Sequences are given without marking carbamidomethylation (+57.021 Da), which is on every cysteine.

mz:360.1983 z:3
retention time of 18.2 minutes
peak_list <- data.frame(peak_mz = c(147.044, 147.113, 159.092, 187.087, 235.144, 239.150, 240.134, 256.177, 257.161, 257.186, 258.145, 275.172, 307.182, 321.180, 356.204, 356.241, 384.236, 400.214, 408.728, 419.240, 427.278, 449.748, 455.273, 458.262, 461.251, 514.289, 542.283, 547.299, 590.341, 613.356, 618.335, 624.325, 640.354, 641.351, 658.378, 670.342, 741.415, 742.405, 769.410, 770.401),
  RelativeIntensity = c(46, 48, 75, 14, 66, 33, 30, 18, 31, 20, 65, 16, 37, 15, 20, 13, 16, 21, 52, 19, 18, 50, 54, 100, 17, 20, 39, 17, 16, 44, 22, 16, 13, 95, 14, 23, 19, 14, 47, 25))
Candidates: {"YVRQAWQK": "99%"}
PTMs: none; Error: +1.0 ppm; Share of listed intensity explained: 58%
Peak identities: 147.113: y1+, 159.092: imm(W), 235.144: a2+, 256.177: internal-VR, 257.161: y2-H2O+, 258.145: y2-NH3+, 275.172: y2+, 356.204: internal-RQA, 384.236: internal-VRQ, 400.214: y6-NH3++, 408.728: y6++, 419.240: b3+, 449.748: y7-NH3++, 455.273: internal-VRQA, 458.262: y7++, 461.251: y3+, 542.283: internal-RQAW, 547.299: b4+, 590.341: a5+, 618.335: b5+

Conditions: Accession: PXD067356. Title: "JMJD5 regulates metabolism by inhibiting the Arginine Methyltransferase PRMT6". The study's record names Homo sapiens and Mus musculus. The sample: genotype: JMJD5 catalytically dead mutant. Proteins were digested with trypsin. MS2 spectra: HCD, acquired on Orbitrap Fusion Lumos.